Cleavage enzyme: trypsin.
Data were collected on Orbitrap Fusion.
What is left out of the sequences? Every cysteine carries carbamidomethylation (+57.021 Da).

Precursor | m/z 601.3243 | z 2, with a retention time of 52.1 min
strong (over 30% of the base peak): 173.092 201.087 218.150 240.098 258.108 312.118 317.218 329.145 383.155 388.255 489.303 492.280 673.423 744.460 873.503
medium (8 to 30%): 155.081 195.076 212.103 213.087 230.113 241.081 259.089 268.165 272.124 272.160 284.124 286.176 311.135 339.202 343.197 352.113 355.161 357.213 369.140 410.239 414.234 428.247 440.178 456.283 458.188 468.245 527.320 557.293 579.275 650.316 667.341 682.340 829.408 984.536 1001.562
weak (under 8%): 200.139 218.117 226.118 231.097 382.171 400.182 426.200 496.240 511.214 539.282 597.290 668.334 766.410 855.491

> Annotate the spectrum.
y2 at 218.150, y3 at 317.218, y4 at 388.255, y5 at 489.303, y7 at 673.423, y8 at 744.460, y9 at 873.503, y10 at 1001.562, b2 at 201.087, b3 at 329.145, b4 at 458.188, y2-H2O at 200.139, y9-H2O at 855.491, y9-H2O^2 at 428.247, y10-NH3 at 984.536, y10-H2O^2 at 492.280, y11-NH3^2 at 557.293, b3-H2O at 311.135, b3-NH3 at 312.118, b4-H2O at 440.178, b5-H2O at 511.214, a2 at 173.092, EQ-CO internal at 230.113, EQ-H2O internal at 240.098, EQ internal at 258.108, AIT-H2O internal at 268.165, EAA internal at 272.124, TAV internal at 272.160, AIT internal at 286.176, TAVA internal at 343.197, AAIT internal at 357.213, QEAA internal at 400.182

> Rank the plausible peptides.
AEQEAAITAVAK, probability 0.99

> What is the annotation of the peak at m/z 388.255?
The peak at m/z 388.255 is the ion y4, which here means the last 4 residues (AVAK), charge 1+.

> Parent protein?
ATP synthase subunit delta (atpH, Q5LNN8, Ruegeria pomeroyi), residues 61 to 72.